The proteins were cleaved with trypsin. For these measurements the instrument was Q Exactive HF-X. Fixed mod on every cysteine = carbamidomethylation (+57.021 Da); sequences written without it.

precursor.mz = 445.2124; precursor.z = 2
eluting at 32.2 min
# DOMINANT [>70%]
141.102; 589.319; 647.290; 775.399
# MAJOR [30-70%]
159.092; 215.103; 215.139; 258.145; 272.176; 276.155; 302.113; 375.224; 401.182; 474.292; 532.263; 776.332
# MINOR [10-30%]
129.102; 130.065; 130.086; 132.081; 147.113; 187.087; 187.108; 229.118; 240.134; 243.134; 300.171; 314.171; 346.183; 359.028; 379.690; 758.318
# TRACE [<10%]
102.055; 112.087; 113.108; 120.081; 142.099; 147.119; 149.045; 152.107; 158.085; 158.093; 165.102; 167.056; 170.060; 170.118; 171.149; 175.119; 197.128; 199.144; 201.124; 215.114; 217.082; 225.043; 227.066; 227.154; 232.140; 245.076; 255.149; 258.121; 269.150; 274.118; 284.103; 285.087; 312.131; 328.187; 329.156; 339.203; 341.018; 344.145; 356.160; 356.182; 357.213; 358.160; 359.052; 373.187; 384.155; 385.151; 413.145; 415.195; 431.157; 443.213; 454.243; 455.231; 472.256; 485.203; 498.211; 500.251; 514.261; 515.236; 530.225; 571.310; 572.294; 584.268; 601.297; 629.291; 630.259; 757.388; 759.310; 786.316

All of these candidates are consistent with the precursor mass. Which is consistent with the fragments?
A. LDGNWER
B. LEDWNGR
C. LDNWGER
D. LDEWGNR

Answer: B, LEDWNGR. For the b and y ions, the match counts are 3 for A, 8 for B, 3 for C and 6 for D.

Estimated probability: 99%
Identified fragments: 102.055 (imm. E); 112.087 (imm. R-NH3); 158.093 (y1-NH3); 159.092 (imm. W); 175.119 (y1); 215.114 (y2-NH3); 215.139 (a2); 232.140 (y2); 243.134 (b2); 258.121 (y4-NH3²⁺); 329.156 (y3-NH3); 346.183 (y3); 358.160 (b3); 413.145 (EDW-H2O internal); 431.157 (EDW internal); 515.236 (y4-NH3); 532.263 (y4); 630.259 (y5-NH3); 647.290 (y5); 758.318 (y6-H2O); 759.310 (y6-NH3); 776.332 (y6)